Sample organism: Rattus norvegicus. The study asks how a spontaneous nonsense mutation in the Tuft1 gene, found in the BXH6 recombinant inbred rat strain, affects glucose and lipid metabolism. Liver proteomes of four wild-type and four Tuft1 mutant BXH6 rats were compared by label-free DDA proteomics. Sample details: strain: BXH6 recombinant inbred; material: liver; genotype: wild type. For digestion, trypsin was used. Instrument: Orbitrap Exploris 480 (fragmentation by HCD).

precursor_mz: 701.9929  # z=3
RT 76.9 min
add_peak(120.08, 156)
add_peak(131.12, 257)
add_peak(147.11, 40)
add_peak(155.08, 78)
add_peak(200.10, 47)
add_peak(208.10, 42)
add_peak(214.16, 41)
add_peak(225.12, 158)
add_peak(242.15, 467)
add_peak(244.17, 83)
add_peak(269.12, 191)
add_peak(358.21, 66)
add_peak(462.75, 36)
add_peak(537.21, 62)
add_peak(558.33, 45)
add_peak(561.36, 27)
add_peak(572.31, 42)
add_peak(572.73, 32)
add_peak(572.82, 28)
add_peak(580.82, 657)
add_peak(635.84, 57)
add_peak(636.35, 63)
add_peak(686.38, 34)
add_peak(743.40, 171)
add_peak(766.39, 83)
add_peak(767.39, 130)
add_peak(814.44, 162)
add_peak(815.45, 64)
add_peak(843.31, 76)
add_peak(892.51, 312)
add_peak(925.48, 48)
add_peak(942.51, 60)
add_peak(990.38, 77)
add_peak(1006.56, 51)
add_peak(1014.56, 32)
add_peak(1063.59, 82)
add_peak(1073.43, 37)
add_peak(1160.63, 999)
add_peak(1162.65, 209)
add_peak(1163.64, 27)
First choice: EAGHLC[Methylthio]DAFTAQAGQSINPK (very strong, 99%)
Molecular formula: C88H138N26O30S2
Calculated monoisotopic mass: 2102.9514 Da
Mass error: +2.6 ppm
Bond coverage: 10 of 19
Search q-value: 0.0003
Neutral mass: 2102.957 Da
Order taken from the database: E1-A8, T10-A11, S16-I17
Annotation: 147.11 y1, 244.17 y2, 358.21 y3, 558.33 y5, 686.38 y6, 743.40 y7, 814.44 y8, 942.51 y9, 843.31 b8, 990.38 b9, 925.48 y9-NH3, 462.75 y9-H2O++, 1073.43 b10-H2O, 537.21 b10-H2O++, 572.73 b11-H2O++, 120.08 F immonium
Another precursor seems to contribute: IQPGNPSFTLSLK [z=2] - 242.15 b2, 561.36 y5, 892.51 y8, 1006.56 y9, 1160.63 y11